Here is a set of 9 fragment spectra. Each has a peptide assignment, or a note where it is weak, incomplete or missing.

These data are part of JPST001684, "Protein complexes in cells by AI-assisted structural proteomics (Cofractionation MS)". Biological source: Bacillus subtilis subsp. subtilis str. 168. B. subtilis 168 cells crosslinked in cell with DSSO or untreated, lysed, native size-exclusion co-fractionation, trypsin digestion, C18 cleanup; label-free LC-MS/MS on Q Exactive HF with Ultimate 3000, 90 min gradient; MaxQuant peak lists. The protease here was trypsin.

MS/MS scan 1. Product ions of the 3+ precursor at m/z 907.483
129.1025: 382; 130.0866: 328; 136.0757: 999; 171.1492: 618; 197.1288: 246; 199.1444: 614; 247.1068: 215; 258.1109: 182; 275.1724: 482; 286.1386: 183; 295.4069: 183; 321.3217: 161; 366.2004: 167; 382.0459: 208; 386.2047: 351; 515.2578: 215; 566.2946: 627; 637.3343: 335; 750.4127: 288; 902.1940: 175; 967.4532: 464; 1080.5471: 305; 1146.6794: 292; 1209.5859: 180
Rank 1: VVENAKPLPVVTYTEICNLAYQGAK [0.90]
Protein: Aspartokinase 1 (dapG, Q04795)
Ions assigned: 129.10: y1-H2O | 130.09: y1-NH3 | 136.08: Y immonium | 171.15: a2 | 197.13: PV internal | 199.14: b2 | 275.17: y3 | 386.20: y4-NH3 | 566.29: y5 | 637.33: y6 | 750.41: y7 | 967.45: y9 | 1080.55: y10 | 1146.68: b11 | 1209.59: y11

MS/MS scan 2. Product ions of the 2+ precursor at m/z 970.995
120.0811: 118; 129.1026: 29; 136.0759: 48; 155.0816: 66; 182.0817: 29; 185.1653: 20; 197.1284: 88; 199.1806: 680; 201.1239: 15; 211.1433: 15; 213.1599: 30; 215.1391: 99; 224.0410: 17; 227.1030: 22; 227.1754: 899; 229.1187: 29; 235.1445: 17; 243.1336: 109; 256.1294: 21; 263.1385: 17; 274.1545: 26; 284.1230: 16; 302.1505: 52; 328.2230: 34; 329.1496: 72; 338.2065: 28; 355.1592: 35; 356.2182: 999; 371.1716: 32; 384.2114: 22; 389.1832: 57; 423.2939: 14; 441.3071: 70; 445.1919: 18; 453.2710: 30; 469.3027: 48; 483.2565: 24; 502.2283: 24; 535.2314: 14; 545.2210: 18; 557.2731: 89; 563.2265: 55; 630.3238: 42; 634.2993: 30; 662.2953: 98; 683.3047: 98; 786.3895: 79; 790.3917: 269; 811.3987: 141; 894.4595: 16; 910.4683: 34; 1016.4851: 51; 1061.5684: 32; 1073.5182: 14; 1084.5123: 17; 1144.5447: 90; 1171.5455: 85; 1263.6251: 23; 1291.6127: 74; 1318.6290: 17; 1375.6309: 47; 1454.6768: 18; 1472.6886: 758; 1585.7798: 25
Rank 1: LIEIPGFSC[+71.0371]VKPEGAFY [0.90]
Protein: Aspartate aminotransferase (aspB, P53001)
Ions assigned: 120.08: F immonium | 136.08: Y immonium | 155.08: PG internal | 182.08: y1 | 199.18: a2 | 211.14: IP internal | 215.14: IE-CO internal | 227.10: PE internal | 227.18: b2 | 243.13: IE internal | 284.12: PEG internal | 302.15: PGF internal | 328.22: a3 | 329.15: y2 | 338.21: b3-H2O | 355.16: PEGA internal | 356.22: b3 | 389.18: PGFS internal | 441.31: a4 | 453.27: IEIP internal | 469.30: b4 | 502.23: PEGAF internal | 563.23: PGFSC[+71.0371] internal | 662.30: PGFSC[+71.0371]V internal | 683.30: y6 | 811.40: y7 | 910.47: y8 | 1084.51: y9 | 1171.55: y10 | 1375.63: y12 | 1454.68: y13-H2O | 1472.69: y13 | 1585.78: y14

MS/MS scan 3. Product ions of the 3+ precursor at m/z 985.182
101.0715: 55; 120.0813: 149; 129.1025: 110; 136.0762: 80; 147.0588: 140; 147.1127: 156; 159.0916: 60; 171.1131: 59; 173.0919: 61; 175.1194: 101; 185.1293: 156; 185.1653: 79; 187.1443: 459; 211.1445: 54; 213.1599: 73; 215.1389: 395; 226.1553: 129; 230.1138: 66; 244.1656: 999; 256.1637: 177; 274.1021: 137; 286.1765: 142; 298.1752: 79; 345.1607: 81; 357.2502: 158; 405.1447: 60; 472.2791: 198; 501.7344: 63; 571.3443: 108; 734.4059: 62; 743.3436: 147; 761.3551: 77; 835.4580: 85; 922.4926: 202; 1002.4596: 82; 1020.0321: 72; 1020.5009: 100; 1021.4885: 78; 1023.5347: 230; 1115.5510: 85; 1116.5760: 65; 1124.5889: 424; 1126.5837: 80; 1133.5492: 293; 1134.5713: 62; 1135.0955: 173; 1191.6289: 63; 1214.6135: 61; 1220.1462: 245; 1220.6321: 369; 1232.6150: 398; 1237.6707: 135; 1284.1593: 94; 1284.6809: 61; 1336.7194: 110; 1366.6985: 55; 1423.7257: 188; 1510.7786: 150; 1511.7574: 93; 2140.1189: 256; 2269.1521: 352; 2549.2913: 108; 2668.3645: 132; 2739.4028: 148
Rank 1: TLATQGIQ(deam)TYVFDELRPTPELSFAVR [0.85] / other [0.15]
Chemical formula: C134H209N33O42
Cleavages seen: 9 of 25
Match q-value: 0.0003
Protein: Phosphoglucomutase (pgcA, P18159)
Stretches of unproven order: T1-L2, Y10-V25
Ions assigned: 101.07: Q immonium | 120.08: F immonium | 136.08: Y immonium | 175.12: y1 | 187.14: a2 | 215.14: b2 | 286.18: b3 | 1020.03: y17(2+) | 1135.10: y19(2+) | 1191.63: y20(2+) | 1220.15: y21(2+) | 1284.16: y22(2+) | 2140.12: y18 | 2269.15: y19 | 2549.29: y22-H2O | 2668.36: y23 | 2739.40: y24

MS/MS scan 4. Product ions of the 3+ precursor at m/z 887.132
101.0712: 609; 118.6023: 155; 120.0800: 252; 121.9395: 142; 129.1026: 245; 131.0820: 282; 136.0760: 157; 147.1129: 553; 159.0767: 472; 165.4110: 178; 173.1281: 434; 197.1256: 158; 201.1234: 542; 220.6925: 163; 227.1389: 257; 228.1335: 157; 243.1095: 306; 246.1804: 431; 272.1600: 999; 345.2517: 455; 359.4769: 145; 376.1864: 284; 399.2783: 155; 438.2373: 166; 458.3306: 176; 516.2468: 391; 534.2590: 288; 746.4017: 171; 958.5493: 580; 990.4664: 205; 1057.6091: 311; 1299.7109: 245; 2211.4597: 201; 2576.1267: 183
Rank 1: SALFDIANESAQLNQVEEELIVVK [0.90]
Chemical formula: C117H191N29O41
Cleavages seen: 10 of 23
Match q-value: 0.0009
Protein: ATP synthase subunit delta (atpH, P37811)
Stretches of unproven order: S1-A2, F4-D5, I6-L13, N14-Q15, E17-L20
Ions assigned: 101.07: Q immonium | 120.08: F immonium | 129.10: y1-H2O | 131.08: a2 | 147.11: y1 | 159.08: b2 | 173.13: y3(2+) | 228.13: LN internal | 243.11: NQ internal | 246.18: y2 | 272.16: b3 | 345.25: y3 | 376.19: LFD internal | 458.33: y4 | 516.25: b5-H2O | 534.26: b5 | 958.55: y8 | 1057.61: y9 | 1299.71: y11

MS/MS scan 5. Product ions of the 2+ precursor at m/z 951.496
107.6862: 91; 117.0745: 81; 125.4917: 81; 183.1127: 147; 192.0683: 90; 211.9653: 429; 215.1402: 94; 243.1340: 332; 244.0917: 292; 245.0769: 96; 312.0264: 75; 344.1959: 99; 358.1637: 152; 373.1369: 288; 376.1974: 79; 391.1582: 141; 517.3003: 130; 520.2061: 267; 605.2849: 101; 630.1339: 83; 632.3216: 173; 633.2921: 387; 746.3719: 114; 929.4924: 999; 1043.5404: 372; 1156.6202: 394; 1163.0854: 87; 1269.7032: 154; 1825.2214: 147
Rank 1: unidentified

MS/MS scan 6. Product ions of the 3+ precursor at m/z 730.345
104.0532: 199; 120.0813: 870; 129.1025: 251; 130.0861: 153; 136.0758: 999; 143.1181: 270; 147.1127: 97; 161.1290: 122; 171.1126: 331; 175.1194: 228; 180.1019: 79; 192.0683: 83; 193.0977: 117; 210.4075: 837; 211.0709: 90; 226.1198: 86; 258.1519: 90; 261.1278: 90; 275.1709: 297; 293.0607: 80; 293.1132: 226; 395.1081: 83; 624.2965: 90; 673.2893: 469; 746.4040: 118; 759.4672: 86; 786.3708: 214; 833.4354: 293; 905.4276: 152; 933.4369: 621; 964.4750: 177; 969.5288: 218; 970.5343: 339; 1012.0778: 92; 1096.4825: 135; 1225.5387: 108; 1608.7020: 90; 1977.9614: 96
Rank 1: unassigned

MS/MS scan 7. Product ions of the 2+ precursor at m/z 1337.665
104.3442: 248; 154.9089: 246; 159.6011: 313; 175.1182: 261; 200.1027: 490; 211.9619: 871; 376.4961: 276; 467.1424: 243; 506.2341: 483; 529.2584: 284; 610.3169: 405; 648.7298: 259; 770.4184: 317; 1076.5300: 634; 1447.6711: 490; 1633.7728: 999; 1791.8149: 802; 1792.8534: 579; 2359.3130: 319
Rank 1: no confident match

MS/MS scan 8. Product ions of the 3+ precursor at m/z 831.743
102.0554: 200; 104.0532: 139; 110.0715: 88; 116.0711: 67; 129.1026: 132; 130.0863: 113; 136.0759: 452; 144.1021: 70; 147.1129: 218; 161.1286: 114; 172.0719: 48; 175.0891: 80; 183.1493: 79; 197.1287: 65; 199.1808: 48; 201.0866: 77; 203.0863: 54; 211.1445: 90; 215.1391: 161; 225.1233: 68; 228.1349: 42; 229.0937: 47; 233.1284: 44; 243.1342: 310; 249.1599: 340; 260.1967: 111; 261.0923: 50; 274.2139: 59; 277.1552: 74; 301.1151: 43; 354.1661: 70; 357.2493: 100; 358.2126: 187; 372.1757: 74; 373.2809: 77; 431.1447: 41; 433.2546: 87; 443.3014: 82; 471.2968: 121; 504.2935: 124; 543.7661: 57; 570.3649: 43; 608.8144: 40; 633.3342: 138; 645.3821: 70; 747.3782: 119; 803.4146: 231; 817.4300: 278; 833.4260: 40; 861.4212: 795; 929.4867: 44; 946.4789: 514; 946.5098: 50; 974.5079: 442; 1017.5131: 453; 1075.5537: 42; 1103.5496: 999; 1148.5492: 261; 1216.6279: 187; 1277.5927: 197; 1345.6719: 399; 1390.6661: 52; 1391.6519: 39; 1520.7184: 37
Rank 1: RYLAENNIEIEMAEGDE(me)ELLK [0.45] / RYLAENNIEIEMAEGDEE(me)LLK [0.45] / other [0.10]
Protein: Aryl-phospho-beta-D-glucosidase BglH (bglH, P40740)
Ions assigned (first sequence): 102.06: E immonium | 104.05: M immonium | 129.10: y1-H2O | 130.09: y1-NH3 | 136.08: Y immonium | 147.11: y1 | 175.09: MA-CO internal | 201.09: AE internal | 203.09: MA internal | 215.14: IE-CO internal | 225.12: IE-H2O internal | 228.13: NI internal | 229.09: NN internal | 243.13: IE internal | 249.16: YL-CO internal | 260.20: y2 | 261.09: EM internal | 277.16: YL internal | 354.17: EIE-H2O internal | 372.18: EIE internal | 373.28: y3 | 433.25: b3 | 504.29: b4 | 543.77: b9-NH3(2+) | 608.81: b10(2+) | 633.33: b5 | 645.38: y5 | 747.38: b6 | 817.43: y7 | 833.43: a7 | 861.42: b7 | 946.48: y8 | 946.51: a8 | 974.51: b8 | 1017.51: y9 | 1075.55: a9 | 1103.55: b9 | 1148.55: y10 | 1216.63: b10 | 1277.59: y11 | 1345.67: b11 | 1390.67: y12

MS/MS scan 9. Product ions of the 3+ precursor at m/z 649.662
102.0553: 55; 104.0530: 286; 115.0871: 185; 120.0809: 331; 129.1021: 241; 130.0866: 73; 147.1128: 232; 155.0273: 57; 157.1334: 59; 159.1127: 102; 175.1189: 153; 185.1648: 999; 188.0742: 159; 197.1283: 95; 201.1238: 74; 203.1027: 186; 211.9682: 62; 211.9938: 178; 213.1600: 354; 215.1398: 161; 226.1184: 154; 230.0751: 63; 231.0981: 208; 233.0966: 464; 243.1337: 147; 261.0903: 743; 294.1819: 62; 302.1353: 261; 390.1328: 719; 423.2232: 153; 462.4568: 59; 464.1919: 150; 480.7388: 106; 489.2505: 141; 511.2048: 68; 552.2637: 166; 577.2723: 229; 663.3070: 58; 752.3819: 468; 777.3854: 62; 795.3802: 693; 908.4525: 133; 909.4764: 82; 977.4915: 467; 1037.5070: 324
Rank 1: no peptide assigned